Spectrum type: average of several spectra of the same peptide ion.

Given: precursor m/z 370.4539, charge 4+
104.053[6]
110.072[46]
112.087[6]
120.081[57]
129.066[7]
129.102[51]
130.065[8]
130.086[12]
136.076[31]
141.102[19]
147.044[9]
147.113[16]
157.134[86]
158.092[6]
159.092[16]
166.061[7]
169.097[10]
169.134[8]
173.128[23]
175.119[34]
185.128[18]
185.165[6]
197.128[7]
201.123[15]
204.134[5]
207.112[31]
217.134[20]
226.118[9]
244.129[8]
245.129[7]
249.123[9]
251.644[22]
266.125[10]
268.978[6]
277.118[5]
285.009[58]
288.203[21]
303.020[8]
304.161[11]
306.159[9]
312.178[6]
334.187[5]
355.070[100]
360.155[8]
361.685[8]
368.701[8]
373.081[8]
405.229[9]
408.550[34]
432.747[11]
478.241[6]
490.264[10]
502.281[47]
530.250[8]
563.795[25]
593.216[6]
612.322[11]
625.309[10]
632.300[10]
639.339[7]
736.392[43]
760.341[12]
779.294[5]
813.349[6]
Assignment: AIAPFDKPHPVMR
Confidence: 99%
Next best: none in contention
Molecular formula: C68H107N19O16S; Monoisotopic mass: 1477.7864 Da; Protein match: Multicopper oxidase CueO (cueO, P36649); Position in protein: 306-318; Residues whose order the peaks leave open: A1-I2
Assignments: 104.053 -> M immonium, 110.072 -> H immonium, 112.087 -> R-NH3 immonium, 120.081 -> F immonium, 141.102 -> int. AP-CO, 157.134 -> a2, 158.092 -> y1-NH3, 169.097 -> int. AP, 169.134 -> int. PV-CO, 175.119 -> y1, 185.128 -> b2, 197.128 -> int. PV, 217.134 -> int. PF-CO, 244.129 -> int. DK, 245.129 -> int. PF, 251.644 -> y4(2+), 306.159 -> y2, 334.187 -> int. HPV, 360.155 -> int. PFD, 368.701 -> y6(2+), 405.229 -> y3, 408.550 -> y10(3+), 432.747 -> y7(2+), 478.241 -> int. DKPH, 490.264 -> y8(2+), 502.281 -> y4, 563.795 -> y9(2+), 612.322 -> y10(2+), 639.339 -> y5, 736.392 -> y6

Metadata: The analysed material came from Escherichia coli. Fragmentation technique: HCD.